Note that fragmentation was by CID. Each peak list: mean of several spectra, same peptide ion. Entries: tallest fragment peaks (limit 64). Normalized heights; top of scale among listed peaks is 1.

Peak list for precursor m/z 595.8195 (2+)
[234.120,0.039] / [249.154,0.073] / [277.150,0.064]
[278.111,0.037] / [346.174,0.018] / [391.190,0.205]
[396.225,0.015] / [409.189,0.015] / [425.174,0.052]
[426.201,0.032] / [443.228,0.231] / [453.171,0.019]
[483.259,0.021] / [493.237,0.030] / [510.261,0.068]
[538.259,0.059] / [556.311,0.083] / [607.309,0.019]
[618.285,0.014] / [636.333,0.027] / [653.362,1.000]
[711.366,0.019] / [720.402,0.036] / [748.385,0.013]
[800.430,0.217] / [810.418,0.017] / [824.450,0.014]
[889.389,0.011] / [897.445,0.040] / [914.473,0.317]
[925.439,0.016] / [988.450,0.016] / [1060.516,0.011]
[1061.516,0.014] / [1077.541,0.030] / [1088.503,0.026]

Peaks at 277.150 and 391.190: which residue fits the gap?
That is a gap of 114.040, so it matches asparagine (N) (residue mass 114.043).

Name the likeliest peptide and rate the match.
LYNFPLPGGGR
Reliability: secure

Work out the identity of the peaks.
346.17 = y(4), 443.23 = y(5) +P, 556.31 = y(6) +L, 653.36 = y(7) +P, 800.43 = y(8) +F, 914.47 = y(9) +N, 1077.54 = y(10) +Y, 277.15 = b(2) +LY, 391.19 = b(3) +N, 538.26 = b(4) +F, 748.39 = b(6) +PL, 426.20 = y(5)-NH3, 636.33 = y(7)-NH3, 897.45 = y(9)-NH3, 1060.52 = y(10)-NH3, 618.29 = b(5)-NH3, 249.15 = a(2), 510.26 = a(4), 720.40 = a(6), 278.11 = internal YN, 425.17 = internal YNF, 1061.52 = y(10)-NH3 13C

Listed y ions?
y4, y5, y6, y7, y8, y9 and y10.

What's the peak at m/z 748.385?
Peak at m/z 748.385, assigned b(6): the first 6 residues (LYNFPL), charge 1+.

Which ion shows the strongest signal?
m/z 653.362: y(7), the last 7 residues (PLPGGGR), charge 1+.